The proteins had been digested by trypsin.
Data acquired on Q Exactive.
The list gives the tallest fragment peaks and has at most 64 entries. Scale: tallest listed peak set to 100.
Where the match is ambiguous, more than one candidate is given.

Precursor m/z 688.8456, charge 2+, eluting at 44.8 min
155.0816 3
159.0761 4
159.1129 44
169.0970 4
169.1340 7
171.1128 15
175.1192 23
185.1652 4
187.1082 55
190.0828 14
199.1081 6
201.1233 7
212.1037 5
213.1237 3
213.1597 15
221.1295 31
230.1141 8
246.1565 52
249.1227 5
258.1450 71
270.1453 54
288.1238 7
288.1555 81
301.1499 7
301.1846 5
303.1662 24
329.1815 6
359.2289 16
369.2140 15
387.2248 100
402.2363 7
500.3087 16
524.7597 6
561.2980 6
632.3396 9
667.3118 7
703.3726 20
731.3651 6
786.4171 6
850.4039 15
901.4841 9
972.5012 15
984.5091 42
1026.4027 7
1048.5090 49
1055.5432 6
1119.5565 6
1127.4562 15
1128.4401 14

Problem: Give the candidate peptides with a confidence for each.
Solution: SVAAPTM(+15.99)AASLDAR - 99%

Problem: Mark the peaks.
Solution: 159.1129 a2, 169.0970 b2-H2O, 175.1192 y1, 187.1082 b2, 212.1037 internal-AAS-H2O, 230.1141 internal-AAS, 246.1565 y2, 258.1450 b3, 270.1453 internal-APT, 301.1846 a4, 329.1815 b4, 524.7597 y10 2+, 561.2980 y5, 632.3396 y6, 703.3726 y7, 850.4039 y8, 984.5091 y10-CH4SO, 1048.5090 y10, 1055.5432 y11-CH4SO, 1119.5565 y11

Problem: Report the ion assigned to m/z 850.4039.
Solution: The peak at m/z 850.4039 is y8: the last 8 residues (MAASLDAR), charge 1+.

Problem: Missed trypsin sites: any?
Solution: It has none.

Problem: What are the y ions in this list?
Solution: y1, y2, y5, y6, y7, y8, y10 and y11.

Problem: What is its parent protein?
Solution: 6-phosphogluconate dehydrogenase, decarboxylating (PGD1, B8BZH6, Thalassiosira pseudonana), residues 277 to 290.